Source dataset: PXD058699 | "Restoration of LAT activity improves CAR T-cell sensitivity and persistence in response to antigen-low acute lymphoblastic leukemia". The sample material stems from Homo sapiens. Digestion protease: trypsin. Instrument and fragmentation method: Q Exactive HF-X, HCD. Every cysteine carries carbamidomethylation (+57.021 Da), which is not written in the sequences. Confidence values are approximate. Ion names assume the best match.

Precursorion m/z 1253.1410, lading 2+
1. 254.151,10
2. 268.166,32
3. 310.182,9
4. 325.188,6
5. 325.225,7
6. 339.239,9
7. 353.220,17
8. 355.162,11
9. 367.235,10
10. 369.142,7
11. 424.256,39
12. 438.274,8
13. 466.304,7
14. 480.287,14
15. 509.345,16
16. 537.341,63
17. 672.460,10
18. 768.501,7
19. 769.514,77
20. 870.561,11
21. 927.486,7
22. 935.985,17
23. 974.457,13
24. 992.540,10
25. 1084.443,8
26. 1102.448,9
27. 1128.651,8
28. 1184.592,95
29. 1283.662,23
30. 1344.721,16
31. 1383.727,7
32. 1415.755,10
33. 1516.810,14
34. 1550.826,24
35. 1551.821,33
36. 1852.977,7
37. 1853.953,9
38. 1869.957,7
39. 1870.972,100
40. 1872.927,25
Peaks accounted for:
254.151 b_3-H3PO4
353.220 b_4-H3PO4
355.162 int. PEQ
424.256 b_5-H3PO4
537.341 b_6-H3PO4
672.460 y_6
769.514 y_7
870.561 y_8
935.985 y_17 2+
1128.651 y_10
1344.721 y_12
1415.755 y_13
1516.810 y_14
1853.953 y_17-NH3
1870.972 y_17
Best hit: AS[+79.9663]LVALPEQTASEEETPPPLLTK[+4.0251]
Confidence in the match: 99%
Share of listed intensity explained: 51% | Backbone bonds with an ion: 8 of 22 | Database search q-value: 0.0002 | Source protein: Apoptotic chromatin condensation inducer in the nucleus (ACIN1, Q9UKV3) | Protein positions: 399-421 | Protein's organism: Homo sapiens | Measured neutral mass: 2504.267 Da | Residues the ladder does not order: A1-L6, P7-Q9, S12-E13, P18-K23